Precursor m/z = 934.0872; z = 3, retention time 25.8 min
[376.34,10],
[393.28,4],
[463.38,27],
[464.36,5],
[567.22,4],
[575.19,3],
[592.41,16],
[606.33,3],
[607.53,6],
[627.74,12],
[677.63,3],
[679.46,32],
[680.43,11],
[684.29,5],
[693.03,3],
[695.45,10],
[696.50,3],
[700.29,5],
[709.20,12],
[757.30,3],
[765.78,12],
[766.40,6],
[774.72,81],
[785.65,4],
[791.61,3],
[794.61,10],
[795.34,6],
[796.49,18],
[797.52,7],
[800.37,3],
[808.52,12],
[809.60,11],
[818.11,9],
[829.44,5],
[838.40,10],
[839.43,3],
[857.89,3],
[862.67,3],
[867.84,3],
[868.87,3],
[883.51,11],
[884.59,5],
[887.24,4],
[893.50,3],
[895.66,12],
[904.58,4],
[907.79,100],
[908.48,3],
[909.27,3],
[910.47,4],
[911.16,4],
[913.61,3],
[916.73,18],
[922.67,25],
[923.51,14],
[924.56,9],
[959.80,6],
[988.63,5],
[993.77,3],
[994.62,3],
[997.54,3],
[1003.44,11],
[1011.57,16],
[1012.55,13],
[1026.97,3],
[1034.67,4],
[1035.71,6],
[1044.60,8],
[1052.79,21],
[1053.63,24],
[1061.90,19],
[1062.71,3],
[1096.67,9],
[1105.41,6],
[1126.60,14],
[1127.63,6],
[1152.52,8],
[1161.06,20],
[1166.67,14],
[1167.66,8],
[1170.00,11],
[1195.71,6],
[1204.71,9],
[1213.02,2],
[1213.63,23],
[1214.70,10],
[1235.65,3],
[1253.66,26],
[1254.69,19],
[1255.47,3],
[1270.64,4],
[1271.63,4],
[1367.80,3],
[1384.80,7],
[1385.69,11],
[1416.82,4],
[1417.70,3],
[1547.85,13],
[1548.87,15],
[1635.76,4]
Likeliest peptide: [TMT6plex]-YSSQTSQDSGNYSNEDESESK[TMT6plex]
Est. probability: 0.99
Mods: a TMT 6/10/11-plex tag on the N-terminus and a TMT 6/10/11-plex tag on K21; Calculated mass: 2799.2361 Da; Mass error: +1.3 ppm; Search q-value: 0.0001; Protein: Interferon alpha/beta receptor 1 (IFNAR1, P17181); Taxon: Homo sapiens; Observed mass: 2799.240 Da; Order not shown by the fragments: S2-Q4, N14-E15
Ion assignments: [(376.34, "y1"), (463.38, "y2"), (592.41, "y3"), (679.46, "y4"), (808.52, "y5"), (923.51, "y6"), (1166.67, "y8"), (1253.66, "y9"), (1416.82, "y10"), (709.20, "y10(2+)"), (794.61, "y12(2+)"), (895.66, "y14(2+)"), (1053.63, "y17(2+)"), (1204.71, "y20(2+)"), (393.28, "b1"), (695.45, "b4"), (796.49, "b5"), (883.51, "b6"), (1011.57, "b7"), (1126.60, "b8"), (1213.63, "b9"), (1270.64, "b10"), (1384.80, "b11"), (693.03, "b11(2+)"), (1547.85, "b12"), (774.72, "b12(2+)"), (818.11, "b13(2+)"), (1061.90, "b17(2+)"), (1213.02, "b20(2+)"), (1235.65, "y9-18"), (765.78, "y11(2+) or b12-18(2+)"), (464.36, "y2+i"), (680.43, "y4+i"), (696.50, "b4+i"), (797.52, "b5+i"), (884.59, "b6+i"), (924.56, "y6+i"), (1012.55, "b7+i"), (1127.63, "b8+i"), (1167.66, "y8+i"), (1214.70, "b9+i"), (1254.69, "y9+i"), (1271.63, "b10+i"), (1417.70, "y10+i"), (1548.87, "b12+i")]

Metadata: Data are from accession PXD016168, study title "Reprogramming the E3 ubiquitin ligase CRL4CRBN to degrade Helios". Source organism: Homo sapiens. Recorded for this sample: run type: fraction series; strain: Jurkat; material: cells; health: T-cell acute lymphoblastic leukemia cell line; time: 4 hours; tmt channels: vehicle (DMSO) x3, ALV1 1 µM, ALV2 1 µM; fraction: 21. Digestion enzyme: trypsin. The instrument was Orbitrap Fusion Lumos, and the fragmentation method was CID. Expect fragment mass errors of up to 0.5 m/z.